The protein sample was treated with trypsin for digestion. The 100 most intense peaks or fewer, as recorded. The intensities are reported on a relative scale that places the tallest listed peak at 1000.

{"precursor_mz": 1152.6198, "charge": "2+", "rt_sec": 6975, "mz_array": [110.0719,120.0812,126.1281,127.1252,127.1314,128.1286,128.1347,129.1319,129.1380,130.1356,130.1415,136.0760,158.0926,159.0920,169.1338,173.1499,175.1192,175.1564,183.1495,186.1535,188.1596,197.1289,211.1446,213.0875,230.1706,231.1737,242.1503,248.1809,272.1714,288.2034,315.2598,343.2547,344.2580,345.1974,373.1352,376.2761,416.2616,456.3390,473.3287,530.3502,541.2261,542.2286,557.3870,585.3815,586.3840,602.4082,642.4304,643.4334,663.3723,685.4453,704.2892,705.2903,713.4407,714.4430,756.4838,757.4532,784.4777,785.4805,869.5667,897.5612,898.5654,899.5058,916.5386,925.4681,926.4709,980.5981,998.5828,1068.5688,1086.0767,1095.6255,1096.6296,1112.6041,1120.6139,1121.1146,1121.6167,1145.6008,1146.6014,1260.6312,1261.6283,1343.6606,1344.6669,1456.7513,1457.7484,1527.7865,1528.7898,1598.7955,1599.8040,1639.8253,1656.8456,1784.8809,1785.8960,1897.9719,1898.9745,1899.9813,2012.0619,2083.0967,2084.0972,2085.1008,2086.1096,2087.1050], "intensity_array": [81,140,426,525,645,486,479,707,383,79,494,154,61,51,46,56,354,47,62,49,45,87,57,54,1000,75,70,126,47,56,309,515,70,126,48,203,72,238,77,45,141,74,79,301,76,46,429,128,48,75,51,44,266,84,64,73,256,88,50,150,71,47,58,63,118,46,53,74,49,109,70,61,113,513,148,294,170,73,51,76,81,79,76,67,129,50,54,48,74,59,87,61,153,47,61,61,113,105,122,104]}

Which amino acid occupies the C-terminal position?
Arginine (R).

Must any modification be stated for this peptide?
The answer is yes: a TMT 6/10/11-plex tag on the N-terminus and oxidation on M7.

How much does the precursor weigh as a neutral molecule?
2303.225 Da [(m/z − 1.00728) × 2].

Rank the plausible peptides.
1) [+229.1629]-ILEQALM[+15.9949]DMQEDLIQLR [99%]

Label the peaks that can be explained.
tag reporter	126.1281
tag reporter	127.1252
tag reporter	127.1314
tag reporter	128.1286
tag reporter	128.1347
tag reporter	129.1319
tag reporter	129.1380
tag reporter	130.1356
tag reporter	130.1415
y1-NH3	158.0926
y1	175.1192
cleaved tag	230.1706
cleaved tag isotope	231.1737
y2	288.2034
a1	315.2598
b1	343.2547
b1 isotope	344.2580
int(QED)	373.1352
y3	416.2616
b2	456.3390
a3	557.3870
b3	585.3815
b3 isotope	586.3840
y5	642.4304
y5 isotope	643.4334
a4	685.4453
b4	713.4407
b4 isotope	714.4430
a5	756.4838
y6	757.4532
b5	784.4777
b5 isotope	785.4805
a6	869.5667
b6	897.5612
b6 isotope	898.5654
b7-CH4SO	980.5981
b8-CH4SO	1095.6255
b8-CH4SO isotope	1096.6296
precursor-CH4SO++	1120.6139
y9	1145.6008
y9 isotope	1146.6014
y10	1260.6312
y10 isotope	1261.6283
y11-CH4SO	1343.6606
y11-CH4SO isotope	1344.6669
y12-CH4SO	1456.7513
y12-CH4SO isotope	1457.7484
y13-CH4SO	1527.7865
b12-CH4SO	1598.7955
b12-CH4SO isotope	1599.8040
y15-CH4SO	1784.8809
y15-CH4SO isotope	1785.8960
y16-CH4SO	1897.9719

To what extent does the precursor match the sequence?
That is an error of +7.9 ppm, since the calculated m/z is 1152.6107.